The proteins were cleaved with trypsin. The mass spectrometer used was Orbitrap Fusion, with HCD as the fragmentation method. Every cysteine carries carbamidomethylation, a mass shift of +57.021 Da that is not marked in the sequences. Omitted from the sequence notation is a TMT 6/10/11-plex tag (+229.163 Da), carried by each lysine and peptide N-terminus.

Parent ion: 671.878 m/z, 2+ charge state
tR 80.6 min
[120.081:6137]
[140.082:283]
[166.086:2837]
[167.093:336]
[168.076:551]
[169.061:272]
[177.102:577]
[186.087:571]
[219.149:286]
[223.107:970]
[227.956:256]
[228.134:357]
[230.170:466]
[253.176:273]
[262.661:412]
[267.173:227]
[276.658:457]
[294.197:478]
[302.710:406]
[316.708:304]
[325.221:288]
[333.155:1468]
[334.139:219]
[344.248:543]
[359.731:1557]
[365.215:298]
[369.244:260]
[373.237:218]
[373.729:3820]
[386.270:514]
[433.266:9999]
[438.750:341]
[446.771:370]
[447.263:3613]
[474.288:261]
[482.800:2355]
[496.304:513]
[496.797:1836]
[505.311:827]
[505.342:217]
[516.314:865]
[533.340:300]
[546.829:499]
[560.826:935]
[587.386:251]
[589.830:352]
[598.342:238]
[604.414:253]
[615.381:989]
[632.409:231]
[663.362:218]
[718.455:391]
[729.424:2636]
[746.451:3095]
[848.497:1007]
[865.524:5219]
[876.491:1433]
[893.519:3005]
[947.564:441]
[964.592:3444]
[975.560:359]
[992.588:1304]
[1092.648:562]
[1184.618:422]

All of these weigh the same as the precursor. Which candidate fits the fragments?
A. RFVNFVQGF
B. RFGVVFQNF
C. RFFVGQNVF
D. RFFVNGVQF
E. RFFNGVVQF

RFVNFVQGF, option A. b and y ions matched to peaks: 12 for A, 3 for B, 3 for C, 5 for D and 3 for E.

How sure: high
Fragment matches:
120.081,imm(F)
166.086,y1
186.087,internal-QG
223.107,y2
228.134,internal-VQ
230.170,tag ion
333.155,y3-18
334.139,y3-17
365.215,b4-17^2
373.729,b4^2
386.270,b1
438.750,b5-17^2
447.263,b5^2
496.797,b6^2
505.342,a2
516.314,b2-17
533.340,b2
560.826,b7^2
604.414,a3
615.381,b3-17
632.409,b3
663.362,prec-17^2
718.455,a4
729.424,b4-17
746.451,b4
865.524,a5
876.491,b5-17
893.519,b5
964.592,a6
975.560,b6-17
992.588,b6